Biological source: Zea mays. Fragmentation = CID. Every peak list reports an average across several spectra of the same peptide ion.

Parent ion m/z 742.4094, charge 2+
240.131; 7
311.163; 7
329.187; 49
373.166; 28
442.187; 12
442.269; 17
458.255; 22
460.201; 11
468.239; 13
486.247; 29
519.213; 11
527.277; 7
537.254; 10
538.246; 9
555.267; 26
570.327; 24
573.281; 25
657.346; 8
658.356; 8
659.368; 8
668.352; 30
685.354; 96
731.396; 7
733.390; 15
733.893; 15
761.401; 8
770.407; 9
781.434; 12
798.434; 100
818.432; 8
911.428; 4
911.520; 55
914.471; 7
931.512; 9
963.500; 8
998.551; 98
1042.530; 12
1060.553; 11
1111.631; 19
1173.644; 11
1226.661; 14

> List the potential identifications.
GSLDLSLIDQIPGR (0.99)

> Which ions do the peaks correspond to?
798.434 → y7
998.551 → y9
685.354 → y6
911.520 → y8
329.187 → y3
668.352 → b7-H2O
486.247 → b5
373.166 → b4
555.267 → b6-H2O
573.281 → b6
570.327 → y5
458.255 → a5
1111.631 → y10
442.269 → y4
733.893 → p-NH3 2+
733.390 → p-H2O 2+
1226.661 → y11
468.239 → b5-H2O
781.434 → b8-H2O
1042.530 → b10
240.131 → b3-H2O
914.471 → b9

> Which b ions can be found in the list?
b4, b5, b6, b9 and b10.

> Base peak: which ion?
Ion: y7. m/z: 798.434. Corresponds to the last 7 residues (IDQIPGR), charge 1+.